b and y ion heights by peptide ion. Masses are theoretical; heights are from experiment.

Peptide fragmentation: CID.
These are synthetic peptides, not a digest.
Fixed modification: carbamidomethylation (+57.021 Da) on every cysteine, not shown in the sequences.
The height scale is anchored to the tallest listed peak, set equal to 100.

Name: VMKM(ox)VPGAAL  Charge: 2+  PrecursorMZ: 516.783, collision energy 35
* (203.139 21) (y2)
* (231.116 8) (b2)
* (331.198 2) (y4)
* (359.211 2) (b3)
* (401.728 16) (y8(2+))
* (415.717 10) (b8(2+))
* (428.250 90) (y5)
* (451.235 100) (b9(2+))
* (467.248 10) (y9(2+))
* (506.247 8) (b4)
* (527.319 9) (y6)
* (605.315 75) (b5)
* (674.354 4) (y7)
* (702.368 6) (b6)
* (759.389 3) (b7)
* (802.449 49) (y8)
* (830.426 25) (b8)
* (901.463 13) (b9)
* (933.490 3) (y9)

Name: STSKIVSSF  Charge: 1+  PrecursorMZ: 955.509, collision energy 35
* (404.214 12) (b4)
* (517.298 60) (b5)
* (552.303 3) (y5)
* (616.366 100) (b6)
* (680.398 9) (y6)
* (703.398 45) (b7)
* (767.430 13) (y7)
* (790.430 65) (b8)

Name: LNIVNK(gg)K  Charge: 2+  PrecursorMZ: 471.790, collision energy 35
* (147.113 3) (y1)
* (228.134 76) (b2)
* (341.218 35) (b3)
* (358.227 5) (y5(2+))
* (389.251 7) (y2)
* (398.737 1) (b6(2+))
* (415.248 35) (y6(2+))
* (440.287 16) (b4)
* (503.294 56) (y3)
* (554.330 3) (b5)
* (602.362 100) (y4)
* (715.446 72) (y5)
* (796.468 5) (b6)
* (829.489 7) (y6)

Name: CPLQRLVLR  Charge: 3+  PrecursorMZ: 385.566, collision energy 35
* (144.605 3) (y2(2+))
* (175.119 9) (y1)
* (258.091 4) (b2)
* (288.203 18) (y2)
* (328.171 3) (b5(2+))
* (328.732 29) (y5(2+))
* (371.175 11) (b3)
* (392.761 25) (y6(2+))
* (434.247 3) (b7(2+))
* (449.303 72) (y7(2+))
* (490.789 3) (b8(2+))
* (497.830 100) (y8(2+))
* (499.233 13) (b4)
* (500.355 11) (y4)

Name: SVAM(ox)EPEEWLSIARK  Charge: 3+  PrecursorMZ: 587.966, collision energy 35
* (187.108 2) (b2)
* (258.145 1) (b3)
* (534.223 1) (b5)
* (566.311 6) (y9(2+))
* (614.838 9) (y10(2+))
* (679.359 11) (y11(2+))
* (752.877 14) (y12(2+))
* (788.395 100) (y13(2+))

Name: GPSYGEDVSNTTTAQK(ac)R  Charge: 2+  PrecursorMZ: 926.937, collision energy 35
* (345.224 7) (y2)
* (405.177 1) (b4)
* (473.283 18) (y3)
* (544.320 23) (y4)
* (574.307 1) (y10(2+))
* (591.241 5) (b6)
* (645.368 26) (y5)
* (706.268 13) (b7)
* (746.416 28) (y6)
* (805.336 22) (b8)
* (806.384 15) (y14(2+))
* (847.463 28) (y7)
* (849.900 4) (y15(2+))
* (892.368 7) (b9)
* (898.427 3) (y16(2+))
* (961.506 28) (y8)
* (1006.411 4) (b10)
* (1048.538 100) (y9)
* (1107.459 5) (b11)
* (1147.607 31) (y10)
* (1208.507 4) (b12)
* (1262.634 27) (y11)
* (1309.554 5) (b13)
* (1380.591 5) (b14)
* (1391.676 9) (y12)
* (1448.698 22) (y13)
* (1508.650 3) (b15)
* (1611.761 2) (y14)
* (1678.755 4) (b16)
* (1698.793 2) (y15)

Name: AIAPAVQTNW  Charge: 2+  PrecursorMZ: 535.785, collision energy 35
* (185.128 7) (b2)
* (205.097 9) (y1)
* (256.166 15) (b3)
* (319.140 10) (y2)
* (420.188 15) (y3)
* (424.255 13) (b5)
* (523.324 100) (b6)
* (548.246 86) (y4)
* (647.315 14) (y5)
* (651.382 17) (b7)
* (718.352 1) (y6)
* (752.430 11) (b8)
* (815.405 36) (y7)
* (866.473 13) (b9)
* (886.442 3) (y8)

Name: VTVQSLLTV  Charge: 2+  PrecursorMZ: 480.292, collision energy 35
* (201.123 5) (b2)
* (219.134 24) (y2)
* (332.218 71) (y3)
* (428.250 17) (b4)
* (445.302 5) (y4)
* (515.282 7) (b5)
* (532.334 22) (y5)
* (628.366 100) (b6)
* (660.393 2) (y6)
* (741.451 41) (b7)
* (842.498 34) (b8)

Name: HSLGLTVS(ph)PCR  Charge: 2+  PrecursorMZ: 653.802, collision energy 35
* (225.098 38) (b2)
* (305.171 1) (b6(2+))
* (335.150 2) (y2)
* (338.182 11) (b3)
* (354.706 2) (b7(2+))
* (395.204 10) (b4)
* (400.162 3) (y6(2+))
* (432.202 100) (y3)
* (438.205 6) (b8(2+))
* (485.215 5) (y8(2+))
* (486.731 3) (b9(2+))
* (508.288 46) (b5)
* (541.757 5) (y9(2+))
* (566.746 5) (b10(2+))
* (585.273 18) (y10(2+))
* (599.201 39) (y4)
* (609.336 28) (b6)
* (698.269 19) (y5)
* (708.404 26) (b7)
* (799.317 38) (y6)
* (875.402 5) (b8)
* (912.401 11) (y7)
* (969.422 34) (y8)
* (972.455 5) (b9)
* (1082.506 44) (y9)
* (1169.538 17) (y10)

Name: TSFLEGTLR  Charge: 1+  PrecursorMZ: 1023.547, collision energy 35
* (288.203 1) (y2)
* (336.155 3) (b3)
* (389.251 2) (y3)
* (446.272 100) (y4)
* (449.239 2) (b4)
* (575.315 5) (y5)
* (578.282 4) (b5)
* (635.304 3) (b6)
* (688.399 5) (y6)
* (736.351 4) (b7)
* (835.467 13) (y7)
* (849.435 4) (b8)
* (922.499 10) (y8)

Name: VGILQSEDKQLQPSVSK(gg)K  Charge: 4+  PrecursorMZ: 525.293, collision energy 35
* (157.097 2) (b2)
* (270.181 6) (b3)
* (288.179 2) (y4(2+))
* (380.222 100) (y6(2+))
* (383.265 6) (b4)
* (389.251 3) (y2)
* (444.251 2) (y7(2+))
* (457.925 2) (y11(3+))
* (476.283 25) (y3)
* (500.793 3) (y8(2+))
* (500.939 3) (y12(3+))
* (511.324 14) (b5)
* (549.793 15) (b10(2+))
* (572.636 4) (y14(3+))
* (575.351 22) (y4)
* (598.356 4) (b6)
* (606.335 37) (b11(2+))
* (610.330 13) (y15(3+))
* (628.870 1) (y10(2+))
* (648.025 9) (y16(3+))
* (651.353 2) (b17(3+))
* (662.383 36) (y5)
* (667.032 12) (y17(3+))
* (670.364 52) (b12(2+))
* (686.383 4) (y11(2+))
* (727.398 3) (b7)
* (750.904 1) (y12(2+))
* (759.436 56) (y6)
* (762.407 5) (b14(2+))
* (794.420 2) (y13(2+))
* (811.941 3) (b15(2+))
* (842.425 2) (b8)
* (970.520 3) (b9)
* (1098.579 1) (b10)

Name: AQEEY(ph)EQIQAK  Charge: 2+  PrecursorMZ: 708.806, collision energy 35
* (200.103 2) (b2)
* (218.150 7) (y2)
* (329.146 20) (b3)
* (346.208 24) (y3)
* (458.188 5) (b4)
* (459.293 20) (y4)
* (480.215 1) (y7(2+))
* (544.737 1) (y8(2+))
* (587.351 15) (y5)
* (609.258 22) (y9(2+))
* (673.287 9) (y10(2+))
* (701.218 7) (b5)
* (716.394 15) (y6)
* (830.260 8) (b6)
* (958.319 14) (b7)
* (959.423 47) (y7)
* (1071.403 33) (b8)
* (1088.466 39) (y8)
* (1199.462 100) (b9)
* (1217.509 22) (y9)
* (1270.499 10) (b10)

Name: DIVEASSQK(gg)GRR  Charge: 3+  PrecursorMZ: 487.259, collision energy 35
* (229.118 9) (b2)
* (328.187 2) (b3)
* (423.239 3) (y6(2+))
* (457.229 1) (b4)
* (466.755 6) (y7(2+))
* (502.273 10) (y8(2+))
* (566.794 23) (y9(2+))
* (615.298 4) (b6)
* (616.329 100) (y10(2+))

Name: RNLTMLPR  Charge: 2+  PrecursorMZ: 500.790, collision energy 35
* (175.119 16) (y1)
* (243.145 2) (b4(2+))
* (271.151 5) (b2)
* (272.172 16) (y2)
* (365.207 4) (b6(2+))
* (384.235 2) (b3)
* (385.256 7) (y3)
* (485.283 7) (b4)
* (516.296 9) (y4)
* (616.324 23) (b5)
* (617.344 22) (y5)
* (729.408 100) (b6)
* (730.428 54) (y6)
* (826.460 14) (b7)
* (844.471 58) (y7)